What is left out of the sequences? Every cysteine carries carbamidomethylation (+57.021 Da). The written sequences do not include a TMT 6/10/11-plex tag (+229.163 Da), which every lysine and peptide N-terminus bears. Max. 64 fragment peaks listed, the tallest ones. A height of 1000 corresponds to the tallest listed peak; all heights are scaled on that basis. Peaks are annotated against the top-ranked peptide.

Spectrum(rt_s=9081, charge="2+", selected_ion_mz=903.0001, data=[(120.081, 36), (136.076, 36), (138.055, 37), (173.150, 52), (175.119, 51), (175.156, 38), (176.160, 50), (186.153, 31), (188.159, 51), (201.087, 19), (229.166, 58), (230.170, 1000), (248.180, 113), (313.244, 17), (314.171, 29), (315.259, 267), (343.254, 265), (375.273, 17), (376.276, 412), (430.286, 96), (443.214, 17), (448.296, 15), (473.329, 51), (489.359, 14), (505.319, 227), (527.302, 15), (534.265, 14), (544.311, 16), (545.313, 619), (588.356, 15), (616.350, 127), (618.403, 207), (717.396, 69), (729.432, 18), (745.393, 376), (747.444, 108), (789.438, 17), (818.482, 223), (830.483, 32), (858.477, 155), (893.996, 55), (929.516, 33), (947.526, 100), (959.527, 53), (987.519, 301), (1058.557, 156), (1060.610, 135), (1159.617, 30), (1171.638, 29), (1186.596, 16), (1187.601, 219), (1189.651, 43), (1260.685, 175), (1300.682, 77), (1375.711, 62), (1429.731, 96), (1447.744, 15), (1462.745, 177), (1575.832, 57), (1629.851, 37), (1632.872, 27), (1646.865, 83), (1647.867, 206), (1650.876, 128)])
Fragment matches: 201.087 internal AE, 230.170 intact tag, 314.171 internal AEL, 315.259 a(1), 343.254 b(1), 376.276 y(1), 430.286 b(2), 443.214 internal AELE, 505.319 y(2), 527.302 b(3)-H2O, 545.313 b(3), 588.356 a(4), 616.350 b(4), 618.403 y(3), 717.396 a(5), 729.432 y(4)-H2O, 745.393 b(5), 747.444 y(4), 818.482 y(5), 830.483 a(6), 858.477 b(6), 893.996 p-H2O++, 929.516 y(6)-H2O, 947.526 y(6), 959.527 a(7), 987.519 b(7), 1058.557 b(8), 1060.610 y(7), 1171.638 y(8)-H2O, 1187.601 b(9), 1189.651 y(8), 1260.685 y(9), 1300.682 b(10), 1375.711 y(10), 1429.731 b(11), 1462.745 y(11)
Possible identities:
  ISDAELEAELEK [99%]
Calculated mass: 1803.9872 Da
Bond coverage: 11 of 11
Protein: Charged multivesicular body protein 7 (CHMP7, Q8WUX9)
Protein positions: 416-427
Protein's organism: Homo sapiens
Order taken from the database: none

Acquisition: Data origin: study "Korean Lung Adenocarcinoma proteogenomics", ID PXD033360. This one is from Homo sapiens. Conditions of this sample: material: lung tissue; clinical group: never-smoker lung adenocarcinoma without EGFR or ALK alteration; extract: tryptic peptides, high-pH reversed-phase fraction, global proteome; fraction: 10. Proteolytic enzyme: trypsin. MS/MS on Q Exactive, fragmentation by HCD.